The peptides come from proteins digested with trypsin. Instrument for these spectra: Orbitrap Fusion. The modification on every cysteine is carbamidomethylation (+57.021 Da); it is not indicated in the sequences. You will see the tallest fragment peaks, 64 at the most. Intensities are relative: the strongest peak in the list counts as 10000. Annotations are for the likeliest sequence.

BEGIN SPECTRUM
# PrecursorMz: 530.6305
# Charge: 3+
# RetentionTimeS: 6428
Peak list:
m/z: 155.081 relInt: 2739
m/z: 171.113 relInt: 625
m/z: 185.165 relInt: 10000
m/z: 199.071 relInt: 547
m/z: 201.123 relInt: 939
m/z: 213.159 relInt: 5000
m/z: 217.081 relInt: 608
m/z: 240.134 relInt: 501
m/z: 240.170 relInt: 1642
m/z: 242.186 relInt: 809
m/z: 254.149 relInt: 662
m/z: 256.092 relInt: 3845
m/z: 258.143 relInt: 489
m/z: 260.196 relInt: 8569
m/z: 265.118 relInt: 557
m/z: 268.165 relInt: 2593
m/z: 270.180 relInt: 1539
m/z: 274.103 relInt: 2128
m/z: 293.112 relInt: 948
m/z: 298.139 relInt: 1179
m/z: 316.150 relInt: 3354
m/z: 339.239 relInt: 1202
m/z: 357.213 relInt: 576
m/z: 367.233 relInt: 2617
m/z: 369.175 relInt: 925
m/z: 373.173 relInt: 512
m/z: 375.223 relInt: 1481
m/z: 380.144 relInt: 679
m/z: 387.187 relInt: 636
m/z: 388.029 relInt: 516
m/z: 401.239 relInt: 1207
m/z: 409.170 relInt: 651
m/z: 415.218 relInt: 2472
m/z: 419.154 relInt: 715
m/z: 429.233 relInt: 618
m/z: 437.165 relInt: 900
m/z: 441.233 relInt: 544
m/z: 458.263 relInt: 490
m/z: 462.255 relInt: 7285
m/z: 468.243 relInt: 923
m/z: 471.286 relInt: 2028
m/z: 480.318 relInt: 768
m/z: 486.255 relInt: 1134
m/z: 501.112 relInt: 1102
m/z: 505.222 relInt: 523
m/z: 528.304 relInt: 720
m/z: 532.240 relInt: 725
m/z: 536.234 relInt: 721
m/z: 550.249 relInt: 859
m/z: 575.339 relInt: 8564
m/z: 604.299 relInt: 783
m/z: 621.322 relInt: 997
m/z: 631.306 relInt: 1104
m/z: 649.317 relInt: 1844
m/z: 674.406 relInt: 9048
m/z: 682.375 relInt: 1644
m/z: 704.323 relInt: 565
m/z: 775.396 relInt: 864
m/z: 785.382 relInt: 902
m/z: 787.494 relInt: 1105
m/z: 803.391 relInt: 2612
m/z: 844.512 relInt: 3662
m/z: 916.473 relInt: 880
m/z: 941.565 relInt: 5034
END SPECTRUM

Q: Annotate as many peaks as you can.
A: y2+ +IK at 260.196 | y3+ +D at 375.223 | y4+ +S at 462.255 | y5+ +I at 575.339 | y6+ +V at 674.406 | y7+ +I at 787.494 | y8+ +G at 844.512 | y9+ +P at 941.565 | y9++ at 471.286 | b2+ +VL at 213.159 | b3+ +G at 270.180 | b4+ +S at 357.213 | b5+ +E at 486.255 | b6+ +Y at 649.317 | b8+ +PG at 803.391 | b9+ +I at 916.473 | b5-H2O+ at 468.243 | b6-H2O+ at 631.306 | b8-H2O+ at 785.382 | a2+ at 185.165 | a3+ at 242.186 | a5+ at 458.263 | a6+ at 621.322 | a8+ at 775.396 | internal PG at 155.081 | internal LG at 171.113 | internal SE-H2O at 199.071 | internal IS at 201.123 | internal SE at 217.081 | internal LGS-H2O at 240.134 | internal GSE-H2O at 256.092 | internal LGS at 258.143 | internal EY-CO at 265.118 | internal PGI at 268.165 | internal GSE at 274.103 | internal EY at 293.112 | internal ISD-H2O at 298.139 | internal ISD at 316.150 | internal PGIV at 367.233 | internal SEY at 380.144 | internal LGSE at 387.187 | internal VISD at 415.218 | internal ISDI at 429.233 | internal GSEY at 437.165 | internal PGIVI at 480.318

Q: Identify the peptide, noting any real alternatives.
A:
* VLGSEYPGIVISDIK	99%